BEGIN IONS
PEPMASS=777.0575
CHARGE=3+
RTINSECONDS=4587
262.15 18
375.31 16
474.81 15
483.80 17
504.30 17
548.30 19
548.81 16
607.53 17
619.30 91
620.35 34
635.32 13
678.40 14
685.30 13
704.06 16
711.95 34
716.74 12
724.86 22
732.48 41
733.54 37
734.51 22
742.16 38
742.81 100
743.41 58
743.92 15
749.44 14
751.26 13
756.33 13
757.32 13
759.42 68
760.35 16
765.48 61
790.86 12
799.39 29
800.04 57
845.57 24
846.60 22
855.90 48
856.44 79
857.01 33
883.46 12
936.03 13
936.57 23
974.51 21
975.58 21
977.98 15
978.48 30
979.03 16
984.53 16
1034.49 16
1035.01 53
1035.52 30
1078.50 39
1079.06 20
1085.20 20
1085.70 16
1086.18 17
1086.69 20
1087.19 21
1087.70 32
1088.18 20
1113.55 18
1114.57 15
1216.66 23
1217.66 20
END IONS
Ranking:
- (tmtpro)-GTATM(ox)TTEGGQELIDELSR [0.99]
Modified residues: a TMTpro tag on the N-terminus and oxidation on M5; Monoisotopic mass: 2328.1440 Da; Precursor error: +2.9 ppm; Backbone bonds with an ion: 11 of 18; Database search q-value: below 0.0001; Protein match: Putative oxidoreductase (KY5_3731c, A0A291QAM4); Species: Streptomyces formicae
Marked peaks: y2 at 262.15, y3 at 375.31, y4 at 504.30, y5 at 619.30, y6 at 732.48, y7 at 845.57, y8 at 974.51, y11 at 1216.66, b4 at 635.32, b6 at 883.46, b8 at 1113.55, b11++ at 678.40, b12++ at 742.81, b13++ at 799.39, b14++ at 855.90, b16++ at 977.98, b17++ at 1035.01, b18++ at 1078.50, b7 or y18++ at 984.53, y5 isotope at 620.35, b8 isotope at 1114.57, y11 isotope at 1217.66

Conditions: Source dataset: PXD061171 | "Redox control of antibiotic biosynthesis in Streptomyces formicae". The sample was prepared from Streptomyces formicae. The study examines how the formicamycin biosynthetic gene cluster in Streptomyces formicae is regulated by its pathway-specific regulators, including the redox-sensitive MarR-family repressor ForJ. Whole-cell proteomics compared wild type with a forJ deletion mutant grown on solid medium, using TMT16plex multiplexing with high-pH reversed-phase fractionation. The sample: material: whole-cell biomass; medium: SFM agar; time: 5 days growth. Peptides were produced with trypsin as the protease. Mass spectrometer Orbitrap Eclipse, fragmentation CID. Fragments were measured at unit resolution, so match them within 0.5 m/z.